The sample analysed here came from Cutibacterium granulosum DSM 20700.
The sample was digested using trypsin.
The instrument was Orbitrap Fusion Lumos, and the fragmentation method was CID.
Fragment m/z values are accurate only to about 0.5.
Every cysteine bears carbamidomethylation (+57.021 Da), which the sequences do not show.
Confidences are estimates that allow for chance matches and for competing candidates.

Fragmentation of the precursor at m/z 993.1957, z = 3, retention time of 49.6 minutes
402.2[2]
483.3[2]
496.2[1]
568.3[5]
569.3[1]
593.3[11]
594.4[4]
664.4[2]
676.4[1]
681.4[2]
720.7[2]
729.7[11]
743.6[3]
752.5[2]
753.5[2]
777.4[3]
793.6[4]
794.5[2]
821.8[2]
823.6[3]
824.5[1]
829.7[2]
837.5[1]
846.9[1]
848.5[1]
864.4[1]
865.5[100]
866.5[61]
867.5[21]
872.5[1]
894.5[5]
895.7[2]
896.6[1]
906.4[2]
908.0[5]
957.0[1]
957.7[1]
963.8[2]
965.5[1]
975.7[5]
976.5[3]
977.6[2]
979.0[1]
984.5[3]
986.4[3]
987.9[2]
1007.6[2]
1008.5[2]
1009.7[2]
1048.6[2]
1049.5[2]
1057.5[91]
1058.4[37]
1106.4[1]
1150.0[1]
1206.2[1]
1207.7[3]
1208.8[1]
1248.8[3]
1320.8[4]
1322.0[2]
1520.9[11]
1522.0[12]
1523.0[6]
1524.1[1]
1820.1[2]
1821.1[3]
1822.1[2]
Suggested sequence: ASAPRPAVDHRPSDAELAEIAAALPAQPR - probable
Chemical formula: C128H209N41O41
Theoretical neutral mass: 2976.5530 Da
Error: +4.1 ppm
Explained intensity: 67%
Bond coverage: 12 of 28
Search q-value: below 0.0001
Source protein: Phenylalanine--tRNA ligase beta subunit (pheT, A0A9X5LWX0)
Position in protein: 616-644
Observed mass: 2976.565 Da
Marked peaks:
865.5	b9
1057.5	y20^2+
866.5	b9 iso1
1522.0	y15 iso1
1520.9	y15
729.7	b14^2+
894.5	y9
568.3	y5
1320.8	y13
743.6	y21^3+
823.6	y8
984.5	b10-H2O
1821.1	y18 iso1
1207.7	y12
681.4	y6
483.3	b5
895.7	y9 iso1
1820.1	y18
1007.6	y10
1208.8	y12 iso1
569.3	y5 iso1
824.5	y8 iso1